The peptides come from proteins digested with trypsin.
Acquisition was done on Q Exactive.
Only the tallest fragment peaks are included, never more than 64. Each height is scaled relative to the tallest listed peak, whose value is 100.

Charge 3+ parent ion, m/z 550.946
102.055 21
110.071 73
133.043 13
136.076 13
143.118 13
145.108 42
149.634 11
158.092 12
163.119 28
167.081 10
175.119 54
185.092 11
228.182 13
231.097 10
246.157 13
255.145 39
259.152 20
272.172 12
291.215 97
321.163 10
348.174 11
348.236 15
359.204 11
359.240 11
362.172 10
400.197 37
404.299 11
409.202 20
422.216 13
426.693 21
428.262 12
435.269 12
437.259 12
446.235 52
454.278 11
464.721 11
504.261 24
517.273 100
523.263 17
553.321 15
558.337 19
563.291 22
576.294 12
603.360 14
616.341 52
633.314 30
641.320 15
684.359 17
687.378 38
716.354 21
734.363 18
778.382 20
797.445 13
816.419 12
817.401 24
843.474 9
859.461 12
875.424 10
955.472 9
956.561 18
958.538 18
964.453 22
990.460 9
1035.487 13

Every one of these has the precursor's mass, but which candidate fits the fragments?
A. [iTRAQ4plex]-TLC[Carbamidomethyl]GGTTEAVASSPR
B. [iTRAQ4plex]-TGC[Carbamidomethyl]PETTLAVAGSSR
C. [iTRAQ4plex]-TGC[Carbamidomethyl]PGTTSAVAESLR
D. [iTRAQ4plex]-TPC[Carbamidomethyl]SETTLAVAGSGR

A, namely [iTRAQ4plex]-TLC[Carbamidomethyl]GGTTEAVASSPR. Counting the matched b and y ions gives 15 for A, 2 for B, 2 for C and 2 for D.

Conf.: 99%
Fragment annotation:
175.12: y1
272.17: y2
359.20: y3
446.24: y4
517.27: y5
616.34: y6
687.38: y7
816.42: y8
246.16: b1
359.24: b2
576.29: b4
633.31: b5
734.36: b6
964.45: b8
1035.49: b9
158.09: y1-NH3
255.15: y2-NH3
400.20: y8-NH3²⁺
716.35: b6-H2O
817.40: b7-H2O
167.08: int. SP-H2O
185.09: int. SP
231.10: int. TE
102.06: E immonium
133.04: C(cam) immonium
145.11: intact tag